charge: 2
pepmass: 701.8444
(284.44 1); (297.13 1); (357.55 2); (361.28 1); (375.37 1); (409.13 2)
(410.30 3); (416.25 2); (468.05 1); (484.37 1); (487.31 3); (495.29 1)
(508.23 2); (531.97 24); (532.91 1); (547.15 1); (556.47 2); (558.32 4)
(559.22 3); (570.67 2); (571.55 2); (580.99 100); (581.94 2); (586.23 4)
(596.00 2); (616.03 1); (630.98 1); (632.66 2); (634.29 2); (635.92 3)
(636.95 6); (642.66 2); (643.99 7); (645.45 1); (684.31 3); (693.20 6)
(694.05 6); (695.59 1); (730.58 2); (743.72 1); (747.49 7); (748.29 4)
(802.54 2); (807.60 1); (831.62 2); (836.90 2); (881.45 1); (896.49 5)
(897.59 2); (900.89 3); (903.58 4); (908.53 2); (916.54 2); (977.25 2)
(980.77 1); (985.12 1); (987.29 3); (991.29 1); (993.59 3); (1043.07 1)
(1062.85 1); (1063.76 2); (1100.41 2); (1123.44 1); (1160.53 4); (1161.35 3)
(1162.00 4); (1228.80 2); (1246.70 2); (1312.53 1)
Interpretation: GGQPS[Phospho]PGALAALQR
How sure: very strong
Not ruled out: -
Modified residues: phosphorylation on S5; Mass error: -1.7 ppm; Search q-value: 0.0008; Observed mass: 1401.674 Da
Fragment ions:
y4	487.31
y5	558.32
y9	896.49
y11	1160.53
y11^2	580.99
b11	987.29
y11-H3PO4^2	531.97
b5-H3PO4	409.13
b6-H2O	586.23
b8-H3PO4	634.29
b9-H3PO4	747.49
b9-H3PO4 isotope	748.29
y9 isotope	897.59
y11 isotope	1161.35

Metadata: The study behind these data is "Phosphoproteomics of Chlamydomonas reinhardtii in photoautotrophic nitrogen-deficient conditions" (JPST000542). The sample: organism: Chlamydomonas reinhardtii; material: cells; genotype: tar1-1 mutant; medium: photoautotrophic, nitrogen-deficient, air with 5% CO2. Protein cleavage by trypsin. Instrument of acquisition: LTQ Orbitrap. Fragment tolerance: 0.5 m/z.